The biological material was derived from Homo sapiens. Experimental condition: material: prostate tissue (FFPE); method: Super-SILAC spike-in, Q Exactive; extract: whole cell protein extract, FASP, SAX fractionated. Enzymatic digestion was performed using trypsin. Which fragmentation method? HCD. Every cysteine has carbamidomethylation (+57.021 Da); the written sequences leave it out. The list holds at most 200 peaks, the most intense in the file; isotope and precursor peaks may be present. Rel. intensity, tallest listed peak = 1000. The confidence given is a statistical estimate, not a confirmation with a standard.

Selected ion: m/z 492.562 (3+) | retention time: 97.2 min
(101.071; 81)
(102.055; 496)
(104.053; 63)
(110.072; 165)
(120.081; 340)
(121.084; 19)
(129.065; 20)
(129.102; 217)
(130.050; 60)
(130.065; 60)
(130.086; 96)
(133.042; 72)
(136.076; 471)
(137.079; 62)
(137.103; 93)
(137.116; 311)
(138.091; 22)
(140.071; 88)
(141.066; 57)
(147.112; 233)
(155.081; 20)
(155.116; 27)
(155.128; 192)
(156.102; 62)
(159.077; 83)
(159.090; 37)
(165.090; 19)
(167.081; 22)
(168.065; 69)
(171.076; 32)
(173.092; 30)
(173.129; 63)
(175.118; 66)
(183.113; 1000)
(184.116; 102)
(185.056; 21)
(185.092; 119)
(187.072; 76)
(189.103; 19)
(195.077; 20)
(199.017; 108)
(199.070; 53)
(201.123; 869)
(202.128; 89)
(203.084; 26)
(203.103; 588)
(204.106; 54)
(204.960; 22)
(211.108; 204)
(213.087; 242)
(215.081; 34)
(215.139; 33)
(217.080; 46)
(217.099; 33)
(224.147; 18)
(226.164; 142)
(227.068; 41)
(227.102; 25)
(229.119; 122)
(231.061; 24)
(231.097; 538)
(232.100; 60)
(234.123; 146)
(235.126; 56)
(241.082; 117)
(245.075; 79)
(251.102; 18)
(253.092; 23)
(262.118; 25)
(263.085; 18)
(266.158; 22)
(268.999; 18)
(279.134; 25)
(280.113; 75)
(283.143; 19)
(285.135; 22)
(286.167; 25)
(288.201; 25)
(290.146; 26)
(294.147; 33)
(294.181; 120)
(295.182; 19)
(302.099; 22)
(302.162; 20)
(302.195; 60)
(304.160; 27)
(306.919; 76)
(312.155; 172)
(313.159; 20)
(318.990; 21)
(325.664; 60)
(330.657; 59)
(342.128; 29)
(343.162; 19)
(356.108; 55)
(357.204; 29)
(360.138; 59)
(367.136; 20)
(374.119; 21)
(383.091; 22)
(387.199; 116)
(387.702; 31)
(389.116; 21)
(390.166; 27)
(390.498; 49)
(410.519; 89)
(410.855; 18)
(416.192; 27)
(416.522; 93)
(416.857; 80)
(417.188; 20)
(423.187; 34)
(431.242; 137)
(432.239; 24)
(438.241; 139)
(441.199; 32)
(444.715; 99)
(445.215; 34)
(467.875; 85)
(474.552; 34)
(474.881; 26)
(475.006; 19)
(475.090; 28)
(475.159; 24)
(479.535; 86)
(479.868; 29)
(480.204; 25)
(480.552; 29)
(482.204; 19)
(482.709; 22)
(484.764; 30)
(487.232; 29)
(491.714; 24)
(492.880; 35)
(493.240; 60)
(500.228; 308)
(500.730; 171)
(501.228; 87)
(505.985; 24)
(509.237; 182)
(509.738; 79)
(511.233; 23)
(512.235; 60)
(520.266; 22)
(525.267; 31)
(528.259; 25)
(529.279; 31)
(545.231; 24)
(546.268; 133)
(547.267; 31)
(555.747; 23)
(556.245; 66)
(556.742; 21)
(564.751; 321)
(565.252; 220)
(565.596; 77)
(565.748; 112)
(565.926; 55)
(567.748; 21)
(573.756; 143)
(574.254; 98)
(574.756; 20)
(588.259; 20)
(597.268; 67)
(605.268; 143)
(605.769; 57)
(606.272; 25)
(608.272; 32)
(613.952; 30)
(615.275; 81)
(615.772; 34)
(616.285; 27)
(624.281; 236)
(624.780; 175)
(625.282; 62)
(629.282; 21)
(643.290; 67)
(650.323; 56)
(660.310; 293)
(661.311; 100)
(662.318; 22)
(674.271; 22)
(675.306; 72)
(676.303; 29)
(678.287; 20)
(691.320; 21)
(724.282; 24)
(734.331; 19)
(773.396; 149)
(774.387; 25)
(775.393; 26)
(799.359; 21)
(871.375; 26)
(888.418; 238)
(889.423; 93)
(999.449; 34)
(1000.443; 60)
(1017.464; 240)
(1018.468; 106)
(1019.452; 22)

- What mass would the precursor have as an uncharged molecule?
  Take the m/z, subtract 1.00728, multiply what remains by 3, and you get 1474.664 Da.

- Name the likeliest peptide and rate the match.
  EVTEEDLNN[+0.9840]HFK
Chance of being right: 98%
Other candidates: n/a

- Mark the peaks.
  102.055 a1
110.072 H immonium
120.081 F immonium
121.084 F immonium+i
129.102 y1-18
130.086 y1-17
147.112 y1
201.123 a2
202.128 a2+i
203.103 int. TE-28
204.106 int. TE-28+i
211.108 b2-18
213.087 int. TE-18
217.080 int. ED-28
227.068 int. ED-18
229.119 b2
231.097 int. TE
232.100 int. TE+i
245.075 int. ED
253.092 int. N[+0.9840]H
285.135 int. HF
294.181 y2
295.182 y2+i
312.155 b3-18
313.159 b3-18+i
330.657 y5(2+)
342.128 int. TEE-18
343.162 int. DLN
356.108 int. EED-18
360.138 int. TEE
367.136 int. NN[+0.9840]H
374.119 int. EED
387.199 y6(2+)
387.702 y6(2+)+i
416.522 y10(3+)
416.857 y10(3+)+i
417.188 y10(3+)+2i
431.242 y3
441.199 b4-18
444.715 y7(2+)
445.215 y7(2+)+i
500.228 y8-18(2+)
500.730 y8-18(2+)+i
501.228 y8-18(2+)+2i
509.237 y8(2+)
509.738 y8(2+)+i
528.259 y4-18
546.268 y4
547.267 y4+i
564.751 y9-18(2+)
565.252 y9-18(2+)+i
565.748 y9-18(2+)+2i
573.756 y9(2+)
574.254 y9(2+)+i
574.756 y9(2+)+2i
615.275 y10-18(2+)
615.772 y10-18(2+)+i
624.281 y10(2+)
624.780 y10(2+)+i
625.282 y10(2+)+2i
643.290 y5-17
660.310 y5
661.311 y5+i
662.318 y5+2i
773.396 y6
888.418 y7
889.423 y7+i
999.449 y8-18
1000.443 y8-17
1017.464 y8
1018.468 y8+i